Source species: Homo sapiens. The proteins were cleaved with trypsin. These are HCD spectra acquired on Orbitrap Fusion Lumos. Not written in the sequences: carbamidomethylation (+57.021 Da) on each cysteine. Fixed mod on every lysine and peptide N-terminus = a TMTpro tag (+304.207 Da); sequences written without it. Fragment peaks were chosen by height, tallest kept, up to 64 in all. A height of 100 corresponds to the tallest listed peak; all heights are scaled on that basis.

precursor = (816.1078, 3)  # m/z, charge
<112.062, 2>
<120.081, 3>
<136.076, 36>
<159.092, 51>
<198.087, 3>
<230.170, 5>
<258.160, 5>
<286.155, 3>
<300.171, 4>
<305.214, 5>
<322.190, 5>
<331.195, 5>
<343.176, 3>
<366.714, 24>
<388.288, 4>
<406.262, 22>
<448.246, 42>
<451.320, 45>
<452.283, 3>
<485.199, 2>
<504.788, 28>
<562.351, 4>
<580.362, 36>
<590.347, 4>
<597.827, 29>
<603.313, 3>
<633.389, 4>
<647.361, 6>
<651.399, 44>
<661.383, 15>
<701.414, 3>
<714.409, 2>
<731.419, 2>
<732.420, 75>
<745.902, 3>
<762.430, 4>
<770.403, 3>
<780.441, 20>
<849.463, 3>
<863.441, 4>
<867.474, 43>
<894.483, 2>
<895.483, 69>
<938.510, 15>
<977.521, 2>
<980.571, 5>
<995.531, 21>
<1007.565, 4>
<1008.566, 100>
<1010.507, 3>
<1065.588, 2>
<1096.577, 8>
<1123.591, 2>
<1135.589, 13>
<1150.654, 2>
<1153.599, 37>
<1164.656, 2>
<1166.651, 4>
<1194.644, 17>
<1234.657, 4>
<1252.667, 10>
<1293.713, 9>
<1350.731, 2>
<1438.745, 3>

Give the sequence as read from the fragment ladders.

The 3+ precursor at m/z 816.1078 corresponds to a neutral mass of 2445.302 Da.

From a start of water plus a proton (19.018), the y ions read from the C-terminal end:
y1 451.320: +432.302 = K(+304.21)
y2 580.362: +129.042 = E
y3 651.399: +71.037 = A
y4 780.441: +129.042 = E
y5 867.474: +87.033 = S
y6 938.510: +71.036 = A
y7 995.531: +57.021 = G
y8 1096.577: +101.046 = T
y9 1153.599: +57.022 = G
y10 1252.667: +99.068 = V
y11 1438.745: +186.078 = W
Spacing between the final y ion and MH+: 1007.56 = residues not identified by this step

b ladder from the N-terminus, baseline proton = 1.007:
b1 406.262: +405.255 = T with the terminal +304.21
b3 590.347: +184.085 = tentatively P + S, order unknown
b4 661.383: +71.036 = A
b5 732.420: +71.037 = A
b6 895.483: +163.063 = Y
b7 1008.566: +113.083 = L/I
b8 1194.644: +186.078 = W
b9 1293.713: +99.069 = V
b10 1350.731: +57.018 = G

From these steps alone: T[184.085 Da]AAYLWVGTGASEAEK. Leu and Ile weigh the same, so both are written L.

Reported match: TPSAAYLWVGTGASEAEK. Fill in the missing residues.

- PS: calculated 184.085, observed 184.085
Calculated mass 2445.304 Da; observed 2445.302 Da.

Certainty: secure
Assignments: immonium Y (136.076); immonium W (159.092); internal-WV-28 (258.160); internal-WV (286.155); internal-LW (300.171); intact tag (305.214); internal-WVG (343.176); b1 (406.262); y1 (451.320); a3 (562.351); y2 (580.362); b3 (590.347); internal-PSAAYL (603.313); y3-18 (633.389); y3 (651.399); b4 (661.383); b5-18 (714.409); b5 (732.420); y4-18 (762.430); y4 (780.441); y5-18 (849.463); y5 (867.474); b6 (895.483); y6 (938.510); y7-18 (977.521); a7 (980.571); y7 (995.531); b7 (1008.566); y8 (1096.577); y9-18 (1135.589); y9 (1153.599); a8 (1166.651); b8 (1194.644); y10-18 (1234.657); y10 (1252.667); b9 (1293.713); b10 (1350.731); y11 (1438.745)